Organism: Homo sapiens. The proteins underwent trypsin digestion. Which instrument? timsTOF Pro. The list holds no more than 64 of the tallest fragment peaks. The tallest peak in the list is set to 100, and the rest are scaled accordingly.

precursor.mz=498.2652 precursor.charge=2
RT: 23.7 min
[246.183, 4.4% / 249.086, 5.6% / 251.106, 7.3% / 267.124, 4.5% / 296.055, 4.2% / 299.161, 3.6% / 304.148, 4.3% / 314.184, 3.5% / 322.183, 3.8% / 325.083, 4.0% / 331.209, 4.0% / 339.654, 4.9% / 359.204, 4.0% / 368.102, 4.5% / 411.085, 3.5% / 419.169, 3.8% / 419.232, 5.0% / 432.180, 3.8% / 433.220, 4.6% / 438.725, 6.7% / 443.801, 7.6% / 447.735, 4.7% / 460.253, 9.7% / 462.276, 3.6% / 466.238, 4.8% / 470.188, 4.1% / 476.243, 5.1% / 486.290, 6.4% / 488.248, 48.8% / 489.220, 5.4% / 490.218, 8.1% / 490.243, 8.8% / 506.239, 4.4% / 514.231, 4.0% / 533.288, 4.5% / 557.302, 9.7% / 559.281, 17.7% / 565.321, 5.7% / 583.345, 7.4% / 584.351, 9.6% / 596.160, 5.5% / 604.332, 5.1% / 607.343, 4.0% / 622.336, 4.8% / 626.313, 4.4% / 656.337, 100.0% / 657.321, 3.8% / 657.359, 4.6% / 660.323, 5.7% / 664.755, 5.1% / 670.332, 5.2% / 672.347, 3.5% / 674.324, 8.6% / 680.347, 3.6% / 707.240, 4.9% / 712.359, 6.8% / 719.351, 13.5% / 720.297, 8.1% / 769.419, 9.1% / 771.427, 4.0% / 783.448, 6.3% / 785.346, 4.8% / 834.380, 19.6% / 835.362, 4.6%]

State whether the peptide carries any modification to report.
Nope.

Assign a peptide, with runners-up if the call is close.
#1 EPLPAPESR, 0.99

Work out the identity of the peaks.
656.337 y6, 488.248 y4, 559.281 y5, 769.419 y7, 419.232 b4-H2O